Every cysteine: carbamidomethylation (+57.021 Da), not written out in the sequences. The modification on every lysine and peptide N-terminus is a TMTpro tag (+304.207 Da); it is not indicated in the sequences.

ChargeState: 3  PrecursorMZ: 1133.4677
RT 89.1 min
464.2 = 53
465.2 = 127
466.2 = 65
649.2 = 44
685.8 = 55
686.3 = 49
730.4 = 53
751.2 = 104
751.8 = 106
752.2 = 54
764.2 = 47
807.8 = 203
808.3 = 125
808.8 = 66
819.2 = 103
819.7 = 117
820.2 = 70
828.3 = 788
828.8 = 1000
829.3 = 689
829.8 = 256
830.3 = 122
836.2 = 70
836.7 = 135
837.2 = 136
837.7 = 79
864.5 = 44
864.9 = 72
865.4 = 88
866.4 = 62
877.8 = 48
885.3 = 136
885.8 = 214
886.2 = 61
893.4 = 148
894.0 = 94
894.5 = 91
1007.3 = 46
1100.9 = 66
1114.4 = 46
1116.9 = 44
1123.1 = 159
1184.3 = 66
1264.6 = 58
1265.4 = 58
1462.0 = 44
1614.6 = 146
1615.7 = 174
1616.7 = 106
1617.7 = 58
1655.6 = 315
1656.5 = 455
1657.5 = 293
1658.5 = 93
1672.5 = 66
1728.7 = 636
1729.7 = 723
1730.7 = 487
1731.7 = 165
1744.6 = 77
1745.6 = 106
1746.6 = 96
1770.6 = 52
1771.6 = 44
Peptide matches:
- CPPAYGQCMM(ox)LNPPNYCEMDGQCER | tentative, 50%
- CPPAYGQCM(ox)MLNPPNYCEMDGQCER | tentative, 40%
Organism: Macaca mulatta
Fragment annotation for the leading candidate: 828.8 (y_13²⁺) | 1655.6 (y_13) | 885.8 (y_14²⁺) | 893.4 (b_5) | 465.2 (b_1) | 819.2 (y_13-H2O²⁺) | 865.4 (a_5) | 1184.3 (y_9) | 464.2 (y_3) | 730.4 (b_4) | 764.2 (y_6) | 649.2 (y_5)

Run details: The sample was obtained from Macaca mulatta. The sample: run type: fraction series; material: seminal fluid; mixed conditions: pre-THC, moderate THC, heavy THC and post-discontinuation samples plus pooled reference. Proteolytic enzyme: trypsin. The mass spectrometer used for acquisition was Orbitrap Fusion. MS2 resolution: low (0.5 m/z tolerance).